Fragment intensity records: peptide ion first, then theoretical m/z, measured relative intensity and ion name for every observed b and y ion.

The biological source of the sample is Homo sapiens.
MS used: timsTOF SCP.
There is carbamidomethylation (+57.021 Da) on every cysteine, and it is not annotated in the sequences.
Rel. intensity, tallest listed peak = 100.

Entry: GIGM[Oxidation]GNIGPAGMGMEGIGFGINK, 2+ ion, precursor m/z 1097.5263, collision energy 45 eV
431.2613	52	y4+
546.2341	64	b6+
578.3297	20	y5+
635.3511	18	y6+
659.3181	36	b7+
716.3396	91	b8+
805.4567	71	y8+
884.4294	87	b10+
934.4993	47	y9+
941.4509	11	b11+
1065.5398	100	y10+
1072.4915	87	b12+

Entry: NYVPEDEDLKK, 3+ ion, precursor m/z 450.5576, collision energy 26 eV
275.2078	55	y2+
388.2918	39	y3+
487.2455	100	y8++
503.3188	37	y4+
536.7797	63	y9++
747.3883	31	y6+
876.4309	56	y7+
973.4836	36	y8+

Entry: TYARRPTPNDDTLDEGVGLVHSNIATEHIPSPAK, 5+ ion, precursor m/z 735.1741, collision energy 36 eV
315.2027	28	y3+
375.2189	45	y7++
402.2347	33	y4+
490.2640	39	y9++
499.2875	78	y5+
612.3715	34	y6+
644.3074	53	b11++
682.8621	36	y13++
694.8313	53	b12++
749.4304	54	y7+
751.3734	13	b13++
751.3915	100	y14++
808.8868	59	b14++
873.4081	39	b15++
878.4730	39	y8+
885.9785	37	y17++
901.9188	25	b16++
951.4531	46	b17++
979.9637	38	b18++
1036.5059	34	b19++

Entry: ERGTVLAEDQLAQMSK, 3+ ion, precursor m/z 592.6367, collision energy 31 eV
328.6899	82	b6++
343.1725	55	b3+
365.1853	54	y3+
444.2201	100	b4+
486.2433	85	b9++
493.2439	60	y4+
543.2885	57	b5+
550.2726	53	b10++
564.2810	60	y5+
606.8146	74	b11++
656.3726	63	b6+
677.3651	46	y6+
727.4097	48	b7+
805.4236	48	y7+
856.4523	33	b8+
920.4506	55	y8+
971.4792	15	b9+
1049.4932	48	y9+
1099.5378	13	b10+
1411.7175	36	b13+

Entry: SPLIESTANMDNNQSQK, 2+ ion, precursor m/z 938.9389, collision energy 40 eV
298.1761	81	b3+
362.2034	89	y3+
411.2602	54	b4+
490.2620	38	y4+
540.3028	100	b5+
604.3049	24	y5+
627.3348	45	b6+
718.3478	48	y6+
728.3825	45	b7+
799.4196	75	b8+
833.3748	18	y7+
913.4625	49	b9+
964.4153	32	y8+
1044.5031	15	b10+
1078.4583	36	y9+
1149.4954	39	y10+
1159.5299	30	b11+
1250.5430	47	y11+
1337.5751	58	y12+
1466.6176	27	y13+
1515.6744	78	b14+